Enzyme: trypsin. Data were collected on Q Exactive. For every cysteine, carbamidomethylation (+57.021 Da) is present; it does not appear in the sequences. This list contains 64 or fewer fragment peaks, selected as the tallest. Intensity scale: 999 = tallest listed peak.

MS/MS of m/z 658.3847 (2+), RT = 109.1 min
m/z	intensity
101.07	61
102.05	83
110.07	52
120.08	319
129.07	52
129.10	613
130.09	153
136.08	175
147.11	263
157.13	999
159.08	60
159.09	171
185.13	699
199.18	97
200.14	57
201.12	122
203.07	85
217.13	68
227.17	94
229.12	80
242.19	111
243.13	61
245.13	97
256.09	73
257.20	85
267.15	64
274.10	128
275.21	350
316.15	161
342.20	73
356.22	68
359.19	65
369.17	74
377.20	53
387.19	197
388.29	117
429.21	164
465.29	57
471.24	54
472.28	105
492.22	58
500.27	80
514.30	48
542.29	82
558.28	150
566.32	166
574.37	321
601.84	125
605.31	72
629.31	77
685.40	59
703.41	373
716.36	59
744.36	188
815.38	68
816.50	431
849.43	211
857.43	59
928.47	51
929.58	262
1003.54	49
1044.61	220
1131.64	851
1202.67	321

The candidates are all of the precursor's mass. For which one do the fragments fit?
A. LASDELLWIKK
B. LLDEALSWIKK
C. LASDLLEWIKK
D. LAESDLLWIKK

C, peptide LASDLLEWIKK. Counting the matched b and y ions gives 15 for A, 10 for B, 17 for C and 11 for D.

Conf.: almost certain, 99%
Peak assignments: 102.05 (immonium E); 129.10 (y1-H2O); 130.09 (y1-NH3); 147.11 (y1); 157.13 (a2); 159.08 (internal AS); 159.09 (immonium W); 185.13 (b2); 199.18 (internal LL-CO); 201.12 (internal DL-CO); 203.07 (internal SD); 227.17 (internal LL); 229.12 (internal DL); 242.19 (internal IK); 243.13 (internal LE); 256.09 (internal ASD-H2O); 257.20 (y2-H2O); 274.10 (internal ASD); 275.21 (y2); 316.15 (internal SDL); 342.20 (internal DLL); 356.22 (internal LLE); 359.19 (a4); 369.17 (b4-H2O); 387.19 (b4); 388.29 (y3); 429.21 (internal LEW); 465.29 (y7++); 471.24 (internal DLLE); 472.28 (a5); 500.27 (b5); 542.29 (internal LLEW); 566.32 (y9++); 574.37 (y4); 601.84 (y10++); 685.40 (y5-H2O); 703.41 (y5); 816.50 (y6); 928.47 (b8); 929.58 (y7); 1044.61 (y8); 1131.64 (y9); 1202.67 (y10)